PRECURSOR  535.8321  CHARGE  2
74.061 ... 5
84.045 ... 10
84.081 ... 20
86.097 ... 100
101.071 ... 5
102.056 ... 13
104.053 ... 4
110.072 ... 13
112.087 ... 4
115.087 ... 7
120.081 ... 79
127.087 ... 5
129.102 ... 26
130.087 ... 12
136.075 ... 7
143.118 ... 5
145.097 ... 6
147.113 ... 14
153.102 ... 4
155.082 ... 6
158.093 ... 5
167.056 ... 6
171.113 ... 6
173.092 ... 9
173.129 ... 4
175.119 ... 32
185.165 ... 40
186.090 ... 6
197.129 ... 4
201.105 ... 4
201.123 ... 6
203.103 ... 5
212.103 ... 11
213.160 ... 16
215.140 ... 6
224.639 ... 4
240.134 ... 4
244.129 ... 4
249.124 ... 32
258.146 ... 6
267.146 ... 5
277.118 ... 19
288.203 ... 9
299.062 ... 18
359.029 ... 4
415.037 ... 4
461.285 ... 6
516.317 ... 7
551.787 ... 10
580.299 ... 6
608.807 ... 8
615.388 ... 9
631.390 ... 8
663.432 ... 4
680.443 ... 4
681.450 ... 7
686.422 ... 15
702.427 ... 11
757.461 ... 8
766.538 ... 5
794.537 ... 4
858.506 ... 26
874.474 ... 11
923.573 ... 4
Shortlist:
* IVTAAVVELR - almost certain, 99%
Calculated monoisotopic mass: 1069.6495 Da
Error: +0.1 ppm
Share of listed intensity explained: 40%
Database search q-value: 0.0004
From protein: 3'-5' exonuclease (OGH68_29535, A0ABY6IE86)
Measured neutral mass: 1069.650 Da
Residues whose order the peaks leave open: I1-V2, V7-E8
Matched peaks:
- 74.061: immonium T
- 84.045: immonium E-H2O
- 86.097: immonium L/I
- 102.056: immonium E
- 112.087: immonium R-NH3
- 158.093: y1-NH3
- 175.119: y1
- 185.165: a2
- 213.160: b2
- 244.129: int TAA
- 288.203: y2
- 516.317: y4
- 615.388: y5
- 686.422: y6
- 757.461: y7
- 858.506: y8
Probably mixed in: FEIGGPMGDAGLTGRK/3 at m/z 535.94, with y1 147.113, b2 277.118, y4 461.285, y6 631.390, y7 702.427, y9 874.474

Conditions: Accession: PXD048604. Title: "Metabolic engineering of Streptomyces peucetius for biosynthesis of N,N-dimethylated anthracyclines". In terms of species, the sample is from Streptomyces peucetius subsp. caesius. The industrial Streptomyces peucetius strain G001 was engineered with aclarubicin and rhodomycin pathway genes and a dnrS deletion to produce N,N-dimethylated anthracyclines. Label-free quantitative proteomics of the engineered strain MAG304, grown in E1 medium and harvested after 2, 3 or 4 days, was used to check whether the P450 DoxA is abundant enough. The digesting enzyme was trypsin. For these measurements the instrument was Q Exactive HF and fragmentation was done by HCD.